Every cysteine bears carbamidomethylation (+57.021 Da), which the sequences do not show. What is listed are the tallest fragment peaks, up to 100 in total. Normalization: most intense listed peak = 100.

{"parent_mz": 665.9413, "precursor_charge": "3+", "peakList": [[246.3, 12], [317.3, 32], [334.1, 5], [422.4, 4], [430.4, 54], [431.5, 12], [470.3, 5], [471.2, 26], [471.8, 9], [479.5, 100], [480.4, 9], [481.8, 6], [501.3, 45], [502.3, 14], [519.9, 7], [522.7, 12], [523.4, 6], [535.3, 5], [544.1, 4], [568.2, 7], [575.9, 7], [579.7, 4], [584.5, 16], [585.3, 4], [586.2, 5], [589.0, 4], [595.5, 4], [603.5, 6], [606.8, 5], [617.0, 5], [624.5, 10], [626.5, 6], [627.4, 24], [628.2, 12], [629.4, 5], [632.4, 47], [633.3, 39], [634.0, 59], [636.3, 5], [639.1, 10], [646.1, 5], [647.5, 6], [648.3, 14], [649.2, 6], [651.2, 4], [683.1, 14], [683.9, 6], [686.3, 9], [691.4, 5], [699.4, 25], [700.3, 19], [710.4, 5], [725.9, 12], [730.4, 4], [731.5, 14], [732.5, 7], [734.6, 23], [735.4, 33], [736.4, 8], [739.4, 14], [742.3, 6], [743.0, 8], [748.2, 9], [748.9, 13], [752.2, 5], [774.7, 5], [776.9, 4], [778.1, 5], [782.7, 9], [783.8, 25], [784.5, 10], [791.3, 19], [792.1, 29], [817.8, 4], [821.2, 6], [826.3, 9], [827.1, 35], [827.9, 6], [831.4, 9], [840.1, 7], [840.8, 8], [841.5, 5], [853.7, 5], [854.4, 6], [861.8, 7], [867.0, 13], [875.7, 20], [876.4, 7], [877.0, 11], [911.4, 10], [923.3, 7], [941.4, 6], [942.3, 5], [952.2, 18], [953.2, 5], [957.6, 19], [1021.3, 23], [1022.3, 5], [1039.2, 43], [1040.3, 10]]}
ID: KS[Phospho]GS[Phospho]WDMSPEVMALAAR
Reliability: very strong, 98%
PTMs: phosphorylation on S2 and phosphorylation on S4; Molecular formula: C78H128N22O31P2S2; Calculated monoisotopic mass: 1994.8033 Da; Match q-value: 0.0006; Neutral mass: 1994.802 Da; Residues whose order the peaks leave open: K1-D6, P9-E10
Marked peaks: 246.3 -> y2 | 317.3 -> y3 | 430.4 -> y4 | 501.3 -> y5 | 632.4 -> y6 | 731.5 -> y7 | 957.6 -> y9 | 479.5 -> y9^2 | 522.7 -> y10^2 | 821.2 -> b6 | 952.2 -> b7 | 1039.2 -> b8 | 748.2 -> b12^2 | 783.8 -> b13^2 | 875.7 -> b15^2 | 911.4 -> b16^2 | 854.4 -> b7-H3PO4 | 941.4 -> b8-H3PO4 | 1021.3 -> b8-H2O | 471.2 -> b8-H3PO4^2 | 519.9 -> b9-H3PO4^2 | 584.5 -> b10-H3PO4^2 | 624.5 -> b10-H2O^2 | 699.4 -> b12-H3PO4^2 | 791.3 -> b14-H3PO4^2 | 831.4 -> b14-H2O^2 | 827.1 -> b15-H3PO4^2 | 867.0 -> b15-H2O^2 | 431.5 -> y4+i | 502.3 -> y5+i | 732.5 -> y7+i | 942.3 -> b8-H3PO4+i | 953.2 -> b7+i | 1040.3 -> b8+i

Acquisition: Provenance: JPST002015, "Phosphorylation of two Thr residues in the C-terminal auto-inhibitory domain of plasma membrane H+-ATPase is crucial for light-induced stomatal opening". This one is from Arabidopsis thaliana. Sample conditions: material: guard cell protoplasts; extract: phosphopeptides (HAMMOC enrichment). Digestion of the proteins employed trypsin. Mass spectrometer: LTQ Orbitrap. Expect fragment mass errors of up to 0.5 m/z.